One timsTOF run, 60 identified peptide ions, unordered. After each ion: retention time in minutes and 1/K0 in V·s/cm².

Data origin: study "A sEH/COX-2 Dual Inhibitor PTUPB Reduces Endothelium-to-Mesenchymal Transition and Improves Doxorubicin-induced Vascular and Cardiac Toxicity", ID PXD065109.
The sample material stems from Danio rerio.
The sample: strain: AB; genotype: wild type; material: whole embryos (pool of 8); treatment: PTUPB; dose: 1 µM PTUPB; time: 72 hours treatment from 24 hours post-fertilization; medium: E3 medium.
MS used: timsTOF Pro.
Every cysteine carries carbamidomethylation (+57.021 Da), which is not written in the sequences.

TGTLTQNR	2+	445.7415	16.1	0.757
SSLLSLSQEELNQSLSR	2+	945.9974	66.3	1.103
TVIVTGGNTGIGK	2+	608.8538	29.1	0.880
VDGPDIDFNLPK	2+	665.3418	60.6	0.930
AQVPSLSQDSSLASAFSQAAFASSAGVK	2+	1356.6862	66.7	1.346
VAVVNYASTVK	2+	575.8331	51.1	0.866
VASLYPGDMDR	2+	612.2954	53.5	0.890
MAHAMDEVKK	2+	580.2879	19.0	0.876
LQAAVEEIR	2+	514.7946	29.3	0.818
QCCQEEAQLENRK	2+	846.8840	20.6	1.026
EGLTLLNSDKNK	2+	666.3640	30.7	0.960
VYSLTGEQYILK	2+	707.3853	62.0	1.022
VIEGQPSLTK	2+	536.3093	25.3	0.835
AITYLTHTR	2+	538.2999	64.5	0.856
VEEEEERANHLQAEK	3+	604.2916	20.0	0.796
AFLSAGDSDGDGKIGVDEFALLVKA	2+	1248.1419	68.1	1.327
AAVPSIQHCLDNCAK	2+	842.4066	61.1	1.063
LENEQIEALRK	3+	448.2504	27.5	0.728
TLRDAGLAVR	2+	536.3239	26.4	0.850
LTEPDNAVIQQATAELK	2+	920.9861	58.9	1.096
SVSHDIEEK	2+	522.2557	18.1	0.828
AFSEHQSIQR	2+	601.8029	20.9	0.906
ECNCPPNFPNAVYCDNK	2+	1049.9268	47.9	1.112
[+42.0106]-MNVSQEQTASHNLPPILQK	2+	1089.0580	60.1	1.263
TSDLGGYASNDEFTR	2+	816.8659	47.5	0.993
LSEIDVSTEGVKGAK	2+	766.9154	59.8	1.050
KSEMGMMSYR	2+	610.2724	27.0	0.900
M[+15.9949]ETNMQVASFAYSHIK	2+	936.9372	67.6	1.120
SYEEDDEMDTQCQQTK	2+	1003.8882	22.7	1.080
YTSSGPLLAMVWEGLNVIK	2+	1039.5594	68.5	1.199
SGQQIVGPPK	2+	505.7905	24.1	0.798
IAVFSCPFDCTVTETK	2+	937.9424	63.1	1.091
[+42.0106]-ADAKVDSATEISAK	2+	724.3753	40.3	0.979
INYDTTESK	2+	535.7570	20.4	0.821
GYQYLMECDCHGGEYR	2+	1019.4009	62.9	1.140
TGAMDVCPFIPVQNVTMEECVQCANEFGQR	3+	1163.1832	66.3	1.051
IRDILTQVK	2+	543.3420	31.7	0.886
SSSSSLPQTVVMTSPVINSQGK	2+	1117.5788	56.4	1.189
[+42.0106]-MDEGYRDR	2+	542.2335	22.8	0.848
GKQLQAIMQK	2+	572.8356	25.5	0.878
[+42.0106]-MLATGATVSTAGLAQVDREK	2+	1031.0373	62.1	1.321
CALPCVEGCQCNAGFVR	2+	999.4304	54.9	1.108
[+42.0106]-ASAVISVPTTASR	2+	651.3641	42.2	0.947
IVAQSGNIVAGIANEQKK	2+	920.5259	63.5	1.199
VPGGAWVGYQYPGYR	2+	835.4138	60.1	1.031
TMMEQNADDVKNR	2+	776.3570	21.6	1.015
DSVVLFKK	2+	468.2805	30.0	0.791
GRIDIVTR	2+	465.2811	25.0	0.801
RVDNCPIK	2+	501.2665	18.5	0.794
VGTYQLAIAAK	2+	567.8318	56.4	0.883
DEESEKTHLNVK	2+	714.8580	20.2	0.933
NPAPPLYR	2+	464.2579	27.2	0.804
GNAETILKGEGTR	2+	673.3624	25.4	0.958
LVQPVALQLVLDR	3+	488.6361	67.9	0.807
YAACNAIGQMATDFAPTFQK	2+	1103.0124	66.3	1.177
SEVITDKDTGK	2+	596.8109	18.6	0.869
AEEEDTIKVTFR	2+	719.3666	64.8	0.968
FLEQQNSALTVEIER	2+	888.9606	58.8	1.066
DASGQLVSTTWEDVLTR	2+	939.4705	65.2	1.102
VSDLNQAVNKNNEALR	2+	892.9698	58.2	1.070